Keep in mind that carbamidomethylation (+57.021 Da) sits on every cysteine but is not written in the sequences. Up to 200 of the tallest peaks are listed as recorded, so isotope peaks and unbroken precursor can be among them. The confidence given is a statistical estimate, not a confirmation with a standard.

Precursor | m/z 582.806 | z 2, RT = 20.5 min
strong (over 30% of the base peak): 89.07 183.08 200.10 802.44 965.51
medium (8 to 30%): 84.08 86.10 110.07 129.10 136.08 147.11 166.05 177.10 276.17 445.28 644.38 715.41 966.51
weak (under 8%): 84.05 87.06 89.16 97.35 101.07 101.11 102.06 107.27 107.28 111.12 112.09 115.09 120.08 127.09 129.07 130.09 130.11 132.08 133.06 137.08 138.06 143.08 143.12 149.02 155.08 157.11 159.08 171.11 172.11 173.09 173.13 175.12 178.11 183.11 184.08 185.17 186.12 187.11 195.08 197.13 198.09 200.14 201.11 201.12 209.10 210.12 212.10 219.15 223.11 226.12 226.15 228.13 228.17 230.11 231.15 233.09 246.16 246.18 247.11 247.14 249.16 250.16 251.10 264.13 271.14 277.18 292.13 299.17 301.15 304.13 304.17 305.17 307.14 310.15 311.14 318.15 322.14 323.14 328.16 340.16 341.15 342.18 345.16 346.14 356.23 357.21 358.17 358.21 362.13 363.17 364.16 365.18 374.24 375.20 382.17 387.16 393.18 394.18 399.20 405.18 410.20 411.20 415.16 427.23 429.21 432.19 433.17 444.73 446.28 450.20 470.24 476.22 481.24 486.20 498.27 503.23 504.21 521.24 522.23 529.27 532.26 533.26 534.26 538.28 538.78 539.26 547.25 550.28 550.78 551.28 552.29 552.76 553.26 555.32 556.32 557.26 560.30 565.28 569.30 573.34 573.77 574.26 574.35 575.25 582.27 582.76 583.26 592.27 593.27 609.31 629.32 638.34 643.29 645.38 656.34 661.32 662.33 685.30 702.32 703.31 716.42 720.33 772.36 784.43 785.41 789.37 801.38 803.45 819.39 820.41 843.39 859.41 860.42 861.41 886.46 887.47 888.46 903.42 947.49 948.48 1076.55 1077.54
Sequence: AQYSAAQAQVK - 99%
Monoisotopic mass: 1163.5935 Da
Cleavages seen: 9 of 10
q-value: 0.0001
Peak assignments: y1 147.11, y2 246.18, y3 374.24, y4 445.28, y5 573.34, y6 644.38, y7 715.41, y7++ 358.21, y8 802.44, y9 965.51, b2 200.10, b3 363.17, b4 450.20, b5 521.24, b6 592.27, b7 720.33, y1-H2O 129.10, y1-NH3 130.09, y2-H2O 228.17, y3-H2O 356.23, y3-NH3 357.21, y8-H2O 784.43, y8-NH3 785.41, y9-H2O 947.49, y9-NH3 948.48, y10-NH3 1076.55, y10-H2O++ 538.28, b2-NH3 183.08, b3-H2O 345.16, b3-NH3 346.14, b4-H2O 432.19, b4-NH3 433.17, b5-H2O 503.23, b5-NH3 504.21, b6-H2O 574.26, b6-NH3 575.25, b7-H2O 702.32, b7-NH3 703.31, a2 172.11, int. AA-CO 115.09, int. AA 143.08, int. SA 159.08, int. QV-CO 200.14, int. SAA-H2O 212.10, int. YS-CO 223.11, int. QV 228.13, int. SAA 230.11, int. YS-H2O 233.09, int. YS 251.10, int. QY-CO 264.13, int. AAQ 271.14, int. QY 292.13, int. AQV 299.17, int. YSA-H2O 304.13, int. YSA 322.14, int. QAQ 328.16, int. AAQA 342.18, int. SAAQ 358.17, int. YSAA 393.18, int. AQAQ 399.20, int. QAQV 427.23, imm Q-NH3 84.05, imm K-NH3 84.08, imm Q 101.07, imm K 101.11, imm Y 136.08, y1-H2O iso1 130.11, imm Y iso1 137.08, b2-NH3 iso1 184.08, b2 iso1 201.11, y4 iso1 446.28, y10-H2O++ iso1 538.78, y5 iso1 574.35, b6 iso1 593.27, y6 iso1 645.38, y7 iso1 716.42, y8 iso1 803.45, y9 iso1 966.51

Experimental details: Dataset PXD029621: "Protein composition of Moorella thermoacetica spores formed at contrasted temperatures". Sampled organism(s): Moorella thermoacetica ATCC 39073. The study asks how sporulation temperature affects the structure and protein composition of Moorella thermoacetica spores. Spores were produced at the optimal (55 °C) or low-limit (45 °C) temperature, and total spore protein extracts were compared by label-free shotgun proteomics on three biological replicates per temperature. Conditions of this sample: strain: ATCC 39073; material: spores; treatment: sporulation at 55 °C; medium: meat liver agar; extract: total spore protein extract. Enzyme used for proteolysis: trypsin. Instrument: Exactive Plus (fragmentation by HCD).